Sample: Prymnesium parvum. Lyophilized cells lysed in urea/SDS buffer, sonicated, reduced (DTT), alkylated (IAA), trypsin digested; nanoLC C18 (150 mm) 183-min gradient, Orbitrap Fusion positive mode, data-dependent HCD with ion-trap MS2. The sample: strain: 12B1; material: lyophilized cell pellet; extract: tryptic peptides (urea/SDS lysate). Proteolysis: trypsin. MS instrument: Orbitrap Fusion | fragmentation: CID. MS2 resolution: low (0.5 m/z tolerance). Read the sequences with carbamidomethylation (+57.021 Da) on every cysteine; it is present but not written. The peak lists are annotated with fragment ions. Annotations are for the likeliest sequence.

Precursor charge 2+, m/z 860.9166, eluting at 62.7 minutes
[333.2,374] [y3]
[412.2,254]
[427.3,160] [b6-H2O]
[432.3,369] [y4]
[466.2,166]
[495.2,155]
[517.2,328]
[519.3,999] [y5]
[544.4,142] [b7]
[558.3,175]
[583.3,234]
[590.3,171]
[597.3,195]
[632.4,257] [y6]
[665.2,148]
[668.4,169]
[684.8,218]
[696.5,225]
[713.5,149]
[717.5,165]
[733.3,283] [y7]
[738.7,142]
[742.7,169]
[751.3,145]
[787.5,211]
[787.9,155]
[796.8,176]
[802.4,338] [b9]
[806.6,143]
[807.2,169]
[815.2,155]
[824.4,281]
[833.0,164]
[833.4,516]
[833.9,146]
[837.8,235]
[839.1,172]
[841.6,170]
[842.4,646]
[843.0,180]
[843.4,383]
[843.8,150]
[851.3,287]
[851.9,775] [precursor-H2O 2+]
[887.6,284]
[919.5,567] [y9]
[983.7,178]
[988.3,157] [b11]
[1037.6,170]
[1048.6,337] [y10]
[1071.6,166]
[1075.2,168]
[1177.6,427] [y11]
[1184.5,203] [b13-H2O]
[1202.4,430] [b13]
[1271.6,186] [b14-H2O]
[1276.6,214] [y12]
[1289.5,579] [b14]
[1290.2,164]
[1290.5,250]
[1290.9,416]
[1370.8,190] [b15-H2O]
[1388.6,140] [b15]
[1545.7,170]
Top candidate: GASASAVEEGETISVASR, 99%
Precursor error: -5.2 ppm; Matched intensity: 43%; Cleavages seen: 9 of 17; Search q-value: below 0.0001; Taxon: Prymnesium parvum; Order not fixed by the main ion series: G1-A6, G10-E11, A16-R18